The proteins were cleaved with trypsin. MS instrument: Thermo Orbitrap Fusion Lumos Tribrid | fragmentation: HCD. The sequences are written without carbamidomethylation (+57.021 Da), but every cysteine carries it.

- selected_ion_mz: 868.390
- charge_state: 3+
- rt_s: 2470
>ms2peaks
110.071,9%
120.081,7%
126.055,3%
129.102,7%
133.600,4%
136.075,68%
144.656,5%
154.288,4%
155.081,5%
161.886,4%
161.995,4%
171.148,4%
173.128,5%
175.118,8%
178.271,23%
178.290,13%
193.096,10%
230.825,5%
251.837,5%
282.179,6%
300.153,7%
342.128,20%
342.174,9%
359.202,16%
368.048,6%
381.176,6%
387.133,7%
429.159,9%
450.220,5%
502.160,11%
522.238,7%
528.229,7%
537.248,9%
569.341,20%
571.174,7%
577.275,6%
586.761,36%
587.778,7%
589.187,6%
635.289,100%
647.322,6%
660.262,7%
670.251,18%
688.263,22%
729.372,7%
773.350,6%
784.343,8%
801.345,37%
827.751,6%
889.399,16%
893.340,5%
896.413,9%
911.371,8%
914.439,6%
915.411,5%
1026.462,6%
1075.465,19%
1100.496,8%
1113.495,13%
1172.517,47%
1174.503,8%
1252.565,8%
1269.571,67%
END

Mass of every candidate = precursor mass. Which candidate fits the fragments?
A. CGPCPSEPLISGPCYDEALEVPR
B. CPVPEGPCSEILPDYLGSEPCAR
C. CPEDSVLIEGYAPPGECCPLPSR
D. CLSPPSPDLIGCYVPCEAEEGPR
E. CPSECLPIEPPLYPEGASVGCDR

The answer is C, CPEDSVLIEGYAPPGECCPLPSR. In terms of matched b and y ions, the counts are 1 for A, 2 for B, 16 for C, 1 for D and 1 for E.

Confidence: 99%
Peaks accounted for: 635.289 y11 2+; 136.075 Y immonium; 1269.571 y11; 1172.517 y10; 801.345 b7; 586.761 y10 2+; 688.263 b6; 569.341 y5; 342.128 int. PED; 1075.465 y9; 670.251 b6-H2O; 359.202 y3; 889.399 y7; 502.160 b4; 896.413 b8-H2O; 342.174 y3-NH3; 429.159 int. PEDS; 175.118 y1; 1100.496 b10; 387.133 b3; 729.372 y6; 300.153 int. IEG; 660.262 a6; 528.229 int. PEDSV; 773.350 a7; 381.176 int. PPGE; 589.187 b5; 155.081 int. PG